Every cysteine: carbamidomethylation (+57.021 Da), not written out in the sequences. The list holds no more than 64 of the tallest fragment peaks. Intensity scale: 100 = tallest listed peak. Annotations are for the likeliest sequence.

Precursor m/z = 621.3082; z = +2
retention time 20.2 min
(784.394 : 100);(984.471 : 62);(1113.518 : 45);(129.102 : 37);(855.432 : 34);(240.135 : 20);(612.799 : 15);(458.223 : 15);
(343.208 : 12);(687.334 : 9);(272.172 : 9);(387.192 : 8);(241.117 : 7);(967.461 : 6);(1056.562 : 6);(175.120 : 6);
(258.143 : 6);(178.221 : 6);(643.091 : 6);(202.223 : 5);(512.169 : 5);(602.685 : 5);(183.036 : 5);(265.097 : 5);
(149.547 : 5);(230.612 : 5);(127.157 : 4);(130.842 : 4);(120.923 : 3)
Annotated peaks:
- y1, 175.12
- y2, 272.17
- y3, 343.21
- y6, 687.33
- y7, 784.39
- y8, 855.43
- y9, 984.47
- y10, 1113.52
- b2, 258.14
- b3, 387.19
- b4, 458.22
- y9-NH3, 967.46
- b2-H2O, 240.14
- b2-NH3, 241.12
- parent-NH3²⁺, 612.80
Candidate: KEEAPQSEAPR
Assignment confidence: confident
Also possible: none
Calculated mass: 1240.6048 Da; Mass error: -2.4 ppm; Matched intensity: 78%; Protein's organism: Homo sapiens; Precursor neutral mass: 1240.602 Da

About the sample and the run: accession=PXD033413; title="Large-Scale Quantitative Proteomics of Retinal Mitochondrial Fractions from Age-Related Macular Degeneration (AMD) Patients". The sample analysed here came from Homo sapiens. Recorded for this sample: material: retinal pigment epithelium, organelle-enriched fraction; clinical group: early AMD (Minnesota Grading System stage 2). The proteins were cleaved with trypsin. Acquisition was done on Orbitrap Fusion Lumos.